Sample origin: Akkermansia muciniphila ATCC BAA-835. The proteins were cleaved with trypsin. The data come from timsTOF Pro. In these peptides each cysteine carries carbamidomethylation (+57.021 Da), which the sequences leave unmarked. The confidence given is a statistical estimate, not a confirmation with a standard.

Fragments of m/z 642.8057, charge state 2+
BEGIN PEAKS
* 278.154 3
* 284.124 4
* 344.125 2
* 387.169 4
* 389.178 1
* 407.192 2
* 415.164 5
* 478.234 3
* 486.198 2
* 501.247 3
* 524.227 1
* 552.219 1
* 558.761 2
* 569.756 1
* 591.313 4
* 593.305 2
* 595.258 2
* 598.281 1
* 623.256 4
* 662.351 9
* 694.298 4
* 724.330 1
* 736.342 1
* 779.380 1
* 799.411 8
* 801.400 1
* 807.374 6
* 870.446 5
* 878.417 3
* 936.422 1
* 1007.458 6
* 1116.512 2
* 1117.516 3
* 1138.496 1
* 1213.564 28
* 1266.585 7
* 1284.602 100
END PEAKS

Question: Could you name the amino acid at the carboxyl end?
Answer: Lysine (K)

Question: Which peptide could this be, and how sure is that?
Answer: APDMAHAIAEMK (confident, 99%)

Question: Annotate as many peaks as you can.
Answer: 1284.602 -> p, 1213.564 -> y11, 662.351 -> y6, 799.411 -> y7, 807.374 -> b8, 1007.458 -> b10, 870.446 -> y8, 415.164 -> b4, 591.313 -> y5, 694.298 -> b7, 387.169 -> a4, 623.256 -> b6, 284.124 -> b3, 878.417 -> b9, 501.247 -> y9^2, 478.234 -> y4, 278.154 -> y2, 1116.512 -> y10, 558.761 -> y10^2, 344.125 -> int. PDM, 407.192 -> y3, 486.198 -> b5, 569.756 -> b11^2, 389.178 -> y3-18, 598.281 -> y11-18^2, 552.219 -> int. PDMAH, 1138.496 -> b11, 779.380 -> a8

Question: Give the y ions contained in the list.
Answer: y2, y3, y4, y5, y6, y7, y8, y9, y10 and y11.

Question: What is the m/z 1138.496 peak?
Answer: The ion at m/z 1138.496 is b11, corresponding to the first 11 residues (APDMAHAIAEM), charge 1+.

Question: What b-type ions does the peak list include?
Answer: b3, b4, b5, b6, b7, b8, b9, b10 and b11.

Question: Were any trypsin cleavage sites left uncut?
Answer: None present.